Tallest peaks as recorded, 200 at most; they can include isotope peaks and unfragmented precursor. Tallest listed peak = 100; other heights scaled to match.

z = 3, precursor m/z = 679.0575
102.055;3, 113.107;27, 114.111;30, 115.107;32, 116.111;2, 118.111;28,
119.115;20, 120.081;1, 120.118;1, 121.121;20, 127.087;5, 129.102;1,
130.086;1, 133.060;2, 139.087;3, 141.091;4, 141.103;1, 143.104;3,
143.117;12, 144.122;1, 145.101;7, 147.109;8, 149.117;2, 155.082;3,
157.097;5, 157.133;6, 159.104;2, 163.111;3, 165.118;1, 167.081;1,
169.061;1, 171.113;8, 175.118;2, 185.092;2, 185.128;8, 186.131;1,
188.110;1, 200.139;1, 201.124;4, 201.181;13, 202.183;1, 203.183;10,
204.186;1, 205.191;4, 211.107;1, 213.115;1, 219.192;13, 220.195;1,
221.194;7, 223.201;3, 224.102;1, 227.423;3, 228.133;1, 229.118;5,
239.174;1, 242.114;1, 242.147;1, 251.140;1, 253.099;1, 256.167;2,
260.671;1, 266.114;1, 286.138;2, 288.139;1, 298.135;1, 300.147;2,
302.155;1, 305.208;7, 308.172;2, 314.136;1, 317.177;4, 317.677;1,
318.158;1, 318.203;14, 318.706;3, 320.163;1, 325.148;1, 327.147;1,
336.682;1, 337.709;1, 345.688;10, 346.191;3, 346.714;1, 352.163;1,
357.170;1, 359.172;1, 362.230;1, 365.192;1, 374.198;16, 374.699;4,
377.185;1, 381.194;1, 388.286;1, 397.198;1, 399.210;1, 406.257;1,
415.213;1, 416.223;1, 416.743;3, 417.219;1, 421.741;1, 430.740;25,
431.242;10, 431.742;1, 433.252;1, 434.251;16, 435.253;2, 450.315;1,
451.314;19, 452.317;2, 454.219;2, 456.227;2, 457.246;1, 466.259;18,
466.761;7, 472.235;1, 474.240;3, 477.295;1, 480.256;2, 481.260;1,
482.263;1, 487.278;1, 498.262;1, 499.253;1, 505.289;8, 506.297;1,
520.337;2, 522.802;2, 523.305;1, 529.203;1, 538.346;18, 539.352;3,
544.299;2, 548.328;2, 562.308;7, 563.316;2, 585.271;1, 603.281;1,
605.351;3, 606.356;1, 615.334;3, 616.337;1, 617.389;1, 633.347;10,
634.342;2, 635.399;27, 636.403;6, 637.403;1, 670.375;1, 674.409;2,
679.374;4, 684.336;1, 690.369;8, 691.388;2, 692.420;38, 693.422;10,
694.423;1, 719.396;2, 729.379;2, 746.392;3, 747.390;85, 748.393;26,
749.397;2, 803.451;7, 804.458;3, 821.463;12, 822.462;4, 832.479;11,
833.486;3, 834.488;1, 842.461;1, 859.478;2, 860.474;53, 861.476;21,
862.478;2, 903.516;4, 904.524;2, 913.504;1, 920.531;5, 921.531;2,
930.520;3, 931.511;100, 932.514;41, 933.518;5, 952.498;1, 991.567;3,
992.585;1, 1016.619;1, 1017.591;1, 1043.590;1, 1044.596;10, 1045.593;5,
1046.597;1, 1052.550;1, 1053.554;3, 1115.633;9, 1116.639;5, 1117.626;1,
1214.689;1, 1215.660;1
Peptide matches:
#1 (itraq8)-EAGAGGLAIAVEGPSK(itraq8) 99%
Modifications: an iTRAQ 8-plex tag on the N-terminus and an iTRAQ 8-plex tag on K16 | Calculated monoisotopic mass: 2034.1571 Da | Precursor error: -3.1 ppm | Bond coverage: 15 of 15 | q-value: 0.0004 | Residues whose order the peaks leave open: none
Peaks accounted for: Imm-E at 102.06 | reporter ion at 113.11 | reporter ion at 114.11 | reporter ion at 115.11 | reporter ion at 116.11 | reporter ion at 118.11 | reporter ion at 119.12 | reporter ion at 120.12 | reporter ion at 121.12 | int. GP-CO at 127.09 | int. GL-CO at 143.12 | int. GL-CO iso1 at 144.12 | int. GP at 155.08 | int. PS-CO at 157.10 | int. LA-CO at 157.13 | int. PS-H2O at 167.08 | int. GL at 171.11 | int. PS at 185.09 | int. LA at 185.13 | int. LA iso1 at 186.13 | int. VE-CO at 201.12 | int. VE-H2O at 211.11 | int. GPS-H2O at 224.10 | int. GGL at 228.13 | int. VE at 229.12 | int. GPS at 242.11 | int. GLA at 242.15 | y2-H2O++ at 260.67 | int. VEG at 286.14 | y3++ at 318.20 | y3++ iso1 at 318.71 | y4-H2O++ at 337.71 | y4++ at 346.71 | a1 at 406.26 | b1 at 434.25 | b1 iso1 at 435.25 | y1 at 451.31 | y1 iso1 at 452.32 | a2 at 477.30 | b2-H2O at 487.28 | b2 at 505.29 | y2-H2O at 520.34 | y2 at 538.35 | y2 iso1 at 539.35 | b3-H2O at 544.30 | b3 at 562.31 | b3 iso1 at 563.32 | a4 at 605.35 | a4 iso1 at 606.36 | b4-H2O at 615.33 | b4-H2O iso1 at 616.34 | y3-H2O at 617.39 | b4 at 633.35 | y3 at 635.40 | y3 iso1 at 636.40 | y3 iso2 at 637.40 | y4-H2O at 674.41 | b5 at 690.37 | y4 at 692.42 | y4 iso1 at 693.42 | y4 iso2 at 694.42 | a6 at 719.40 | b6-H2O at 729.38 | b6 at 747.39 | b6 iso1 at 748.39 | b6 iso2 at 749.40 | y5-H2O at 803.45 | y5-H2O iso1 at 804.46 | y5 at 821.46 | y5 iso1 at 822.46 | a7 at 832.48 | a7 iso1 at 833.49 | a7 iso2 at 834.49 | b7-H2O at 842.46 | b7 at 860.47 | b7 iso1 at 861.48 | b7 iso2 at 862.48 | a8 at 903.52 | a8 iso1 at 904.52 | b8-H2O at 913.50 | y6 at 920.53 | y6 iso1 at 921.53 | b8 at 931.51 | b8 iso1 at 932.51 | b8 iso2 at 933.52 | y7 at 991.57 | b9 at 1044.60 | b9 iso1 at 1045.59 | b9 iso2 at 1046.60 | b10 at 1115.63 | b10 iso1 at 1116.64 | b11 at 1214.69

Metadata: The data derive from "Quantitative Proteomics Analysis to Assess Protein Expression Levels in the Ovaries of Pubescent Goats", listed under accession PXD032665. The sample material stems from Capra hircus. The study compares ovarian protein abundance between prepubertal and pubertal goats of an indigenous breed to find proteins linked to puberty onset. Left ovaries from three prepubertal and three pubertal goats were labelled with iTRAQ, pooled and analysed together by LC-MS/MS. Sample conditions: strain: Anhui white goat; material: ovary; itraq mix: prepubertal and pubertal ovaries. Protease used: trypsin. Instrument = Q Exactive HF.